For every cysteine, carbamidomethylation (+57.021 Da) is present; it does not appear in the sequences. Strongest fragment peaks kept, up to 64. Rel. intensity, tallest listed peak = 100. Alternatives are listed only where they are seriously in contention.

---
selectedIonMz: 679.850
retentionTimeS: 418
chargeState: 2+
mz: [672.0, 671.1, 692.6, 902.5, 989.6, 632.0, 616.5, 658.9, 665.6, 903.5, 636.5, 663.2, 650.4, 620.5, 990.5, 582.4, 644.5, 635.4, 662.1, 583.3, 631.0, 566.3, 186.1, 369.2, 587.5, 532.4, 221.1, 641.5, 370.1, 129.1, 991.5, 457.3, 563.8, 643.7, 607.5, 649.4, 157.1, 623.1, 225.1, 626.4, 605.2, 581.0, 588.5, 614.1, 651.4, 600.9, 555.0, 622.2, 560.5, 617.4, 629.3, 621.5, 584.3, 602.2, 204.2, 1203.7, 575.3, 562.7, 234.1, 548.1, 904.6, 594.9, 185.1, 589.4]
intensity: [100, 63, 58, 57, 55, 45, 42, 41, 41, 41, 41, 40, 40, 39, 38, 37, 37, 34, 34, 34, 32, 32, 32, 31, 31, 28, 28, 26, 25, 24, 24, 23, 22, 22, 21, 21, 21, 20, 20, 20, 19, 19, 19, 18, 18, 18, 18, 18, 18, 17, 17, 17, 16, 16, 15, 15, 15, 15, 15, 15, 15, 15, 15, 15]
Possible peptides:
1. SPGKSPSAN[+0.9840]GLSQK, 55%
2. SPGKSPSANGLSQ[+0.9840]K, 5%
3. something unlisted, 40%
Neutral mass: 1357.685 Da
Peak assignments under the best match:
ion	m/z
y_1-H2O	129.1
a_2	157.1
b_2	185.1
b_5	457.3
y_5	532.4
y_6-H2O	629.3
y_13^2	636.5
p-H2O^2	671.1
y_9	902.5
y_9 iso1	903.5
y_10	989.6
y_10 iso1	990.5

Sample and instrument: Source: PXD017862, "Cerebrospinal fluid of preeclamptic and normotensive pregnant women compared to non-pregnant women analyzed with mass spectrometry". The sample derives from Homo sapiens. Digestion protease: trypsin. For these measurements the instrument was Orbitrap Fusion Lumos and fragmentation was done by HCD. MS2 resolution: low (0.5 m/z tolerance).